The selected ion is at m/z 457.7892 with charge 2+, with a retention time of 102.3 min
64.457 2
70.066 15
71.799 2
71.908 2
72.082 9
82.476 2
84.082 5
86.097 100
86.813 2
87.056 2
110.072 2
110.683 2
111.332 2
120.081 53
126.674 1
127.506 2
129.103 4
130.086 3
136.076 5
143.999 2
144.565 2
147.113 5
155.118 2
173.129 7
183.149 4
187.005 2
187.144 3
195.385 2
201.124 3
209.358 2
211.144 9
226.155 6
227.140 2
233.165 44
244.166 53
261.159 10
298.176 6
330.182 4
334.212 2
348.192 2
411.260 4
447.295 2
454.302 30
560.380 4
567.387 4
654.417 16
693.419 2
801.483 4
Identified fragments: 147.113 [y(1) +K], 244.166 [y(2) +P], 454.302 [y(4) +PL], 567.387 [y(5) +I], 654.417 [y(6) +S], 801.483 [y(7) +F], 261.159 [b(2) +LF], 348.192 [b(3) +S], 129.103 [y(1)-H2O], 130.086 [y(1)-NH3], 226.155 [y(2)-H2O], 227.140 [y(2)-NH3], 330.182 [b(3)-H2O], 233.165 [a(2)], 173.129 [int. SI-CO], 183.149 [int. IP-CO], 201.124 [int. SI], 211.144 [int. IP], 298.176 [int. SIP], 411.260 [int. SIPL], 70.066 [imm P], 84.082 [imm K-NH3], 86.097 [imm L/I], 120.081 [imm F]
Candidates, best first: {"LFSIPLPK": "99%"}
Mass error: +0.2 ppm
Matched intensity: 87%
Cleavages seen: 6 of 7
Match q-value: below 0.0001
Protein match: Very-long-chain (3R)-3-hydroxyacyl-CoA dehydratase (hacd3, A0A8P4KB44)
Protein positions: 304-311
Observed mass: 913.564 Da

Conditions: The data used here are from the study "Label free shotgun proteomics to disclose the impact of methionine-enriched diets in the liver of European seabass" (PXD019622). Sample: Dicentrarchus labrax. The sample: material: liver; time: 85 days of feeding. Proteolysis was carried out with trypsin. Acquisition was done on Q Exactive.